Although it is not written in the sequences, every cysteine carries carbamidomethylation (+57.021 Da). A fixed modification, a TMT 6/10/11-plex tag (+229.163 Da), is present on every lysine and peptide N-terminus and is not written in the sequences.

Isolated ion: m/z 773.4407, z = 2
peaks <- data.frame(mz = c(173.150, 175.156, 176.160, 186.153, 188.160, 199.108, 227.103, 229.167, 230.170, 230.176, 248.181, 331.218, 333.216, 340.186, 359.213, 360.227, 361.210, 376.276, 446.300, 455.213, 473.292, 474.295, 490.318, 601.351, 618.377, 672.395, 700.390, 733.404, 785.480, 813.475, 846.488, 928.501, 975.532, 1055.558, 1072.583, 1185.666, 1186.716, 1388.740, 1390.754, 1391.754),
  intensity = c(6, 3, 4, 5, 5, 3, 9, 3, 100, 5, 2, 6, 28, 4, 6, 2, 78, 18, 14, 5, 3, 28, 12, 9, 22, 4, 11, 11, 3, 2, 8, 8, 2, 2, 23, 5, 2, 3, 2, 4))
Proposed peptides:
#1 MLPEIDQNK - 99%
Mods: only the fixed ones; Backbone bonds with an ion: 8 of 8; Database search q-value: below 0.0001; Precursor neutral mass: 1544.867 Da
Assignments: 376.276 is y1; 490.318 is y2; 618.377 is y3; 733.404 is y4; 846.488 is y5; 975.532 is y6; 1072.583 is y7; 1185.666 is y8; 361.210 is b1; 474.295 is b2; 700.390 is b4; 813.475 is b5; 928.501 is b6; 473.292 is y2-NH3; 601.351 is y3-NH3; 1055.558 is y7-NH3; 333.216 is a1; 446.300 is a2; 672.395 is a4; 785.480 is a5; 199.108 is internal PE-CO; 227.103 is internal PE; 340.186 is internal LPE; 455.213 is internal PEID; 230.170 is tag ion

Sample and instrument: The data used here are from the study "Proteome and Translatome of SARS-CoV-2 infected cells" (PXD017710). The material is from Homo sapiens. Recorded for this sample: run type: fraction series; material: cells; fraction: 4. Protease for the digest: trypsin. Instrument: Q Exactive HF, HCD.